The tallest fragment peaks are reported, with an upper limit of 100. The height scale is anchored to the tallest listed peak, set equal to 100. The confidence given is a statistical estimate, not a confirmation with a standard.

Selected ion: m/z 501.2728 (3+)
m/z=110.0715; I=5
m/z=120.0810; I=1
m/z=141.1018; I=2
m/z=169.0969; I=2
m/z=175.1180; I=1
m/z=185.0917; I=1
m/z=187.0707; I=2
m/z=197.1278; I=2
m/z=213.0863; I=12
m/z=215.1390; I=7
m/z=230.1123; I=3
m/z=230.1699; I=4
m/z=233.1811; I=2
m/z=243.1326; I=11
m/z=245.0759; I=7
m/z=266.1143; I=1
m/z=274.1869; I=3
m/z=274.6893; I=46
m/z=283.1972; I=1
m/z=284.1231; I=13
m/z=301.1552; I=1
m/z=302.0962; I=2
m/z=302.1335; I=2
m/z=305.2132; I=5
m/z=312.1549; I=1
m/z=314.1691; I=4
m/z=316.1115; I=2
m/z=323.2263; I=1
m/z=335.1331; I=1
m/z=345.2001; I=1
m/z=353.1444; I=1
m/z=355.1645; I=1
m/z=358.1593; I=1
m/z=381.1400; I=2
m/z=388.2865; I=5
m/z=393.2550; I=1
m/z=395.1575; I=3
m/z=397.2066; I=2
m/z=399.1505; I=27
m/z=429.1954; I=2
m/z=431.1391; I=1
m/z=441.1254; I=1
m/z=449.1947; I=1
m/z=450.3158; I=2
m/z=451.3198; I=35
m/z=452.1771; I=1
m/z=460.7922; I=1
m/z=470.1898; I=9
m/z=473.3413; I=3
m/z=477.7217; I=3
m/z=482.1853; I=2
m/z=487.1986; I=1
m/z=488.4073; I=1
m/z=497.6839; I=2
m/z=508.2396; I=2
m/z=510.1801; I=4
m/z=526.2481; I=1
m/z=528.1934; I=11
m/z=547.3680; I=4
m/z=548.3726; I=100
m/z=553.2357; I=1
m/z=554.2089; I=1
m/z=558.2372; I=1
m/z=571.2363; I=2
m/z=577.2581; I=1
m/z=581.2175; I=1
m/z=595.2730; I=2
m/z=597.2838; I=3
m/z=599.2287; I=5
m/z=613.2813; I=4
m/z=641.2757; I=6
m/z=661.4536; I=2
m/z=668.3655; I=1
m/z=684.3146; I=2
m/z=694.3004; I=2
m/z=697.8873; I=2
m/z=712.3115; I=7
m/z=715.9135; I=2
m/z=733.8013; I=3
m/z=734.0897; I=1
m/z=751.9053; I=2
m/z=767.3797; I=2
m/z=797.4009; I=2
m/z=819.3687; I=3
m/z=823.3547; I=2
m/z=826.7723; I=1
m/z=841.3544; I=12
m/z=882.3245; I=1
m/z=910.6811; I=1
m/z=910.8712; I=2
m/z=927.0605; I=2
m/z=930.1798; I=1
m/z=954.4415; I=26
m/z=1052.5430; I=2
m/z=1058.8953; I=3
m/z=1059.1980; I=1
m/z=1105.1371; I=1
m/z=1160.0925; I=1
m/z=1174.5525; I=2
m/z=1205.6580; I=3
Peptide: LEAPDADELPK[TMTpro]
How sure: firm
Formula: C60[13C]7H109N13[15N]2O23
Share of listed intensity explained: 70%
Bonds covered: 8 of 10
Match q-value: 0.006
From protein: Aconitate hydratase, mitochondrial (ACO2, Q99798)
Residues: 524-534
Neutral mass: 1500.797 Da
Residues the ladder does not order: L1-E2, P4-D5
Annotated peaks: 141.1018 (internal-AP-CO); 169.0969 (internal-AP); 185.0917 (internal-PD-CO); 187.0707 (internal-DA); 213.0863 (internal-PD); 215.1390 (a2); 243.1326 (b2); 245.0759 (internal-DE); 274.6893 (y2 2+); 284.1231 (internal-APD); 302.0962 (internal-DAD); 305.2132 (cleaved tag); 314.1691 (b3); 316.1115 (internal-ADE); 358.1593 (internal-DEL); 399.1505 (internal-PDAD); 429.1954 (internal-ADEL); 431.1391 (internal-DADE); 451.3198 (y1); 508.2396 (b5-H2O); 526.2481 (b5); 528.1934 (internal-PDADE); 548.3726 (y2); 597.2838 (b6); 641.2757 (internal-PDADEL); 661.4536 (y3); 684.3146 (a7); 694.3004 (b7-H2O); 712.3115 (b7); 841.3544 (b8); 954.4415 (b9)

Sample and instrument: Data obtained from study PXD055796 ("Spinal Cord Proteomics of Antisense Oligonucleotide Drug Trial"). The biological source of the sample is Homo sapiens. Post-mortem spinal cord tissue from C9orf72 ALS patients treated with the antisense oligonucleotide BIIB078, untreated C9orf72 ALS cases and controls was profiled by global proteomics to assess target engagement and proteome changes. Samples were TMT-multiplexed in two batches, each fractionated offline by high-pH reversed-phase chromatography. Digest: trypsin. The instrument was Orbitrap Astral, and the fragmentation method was HCD.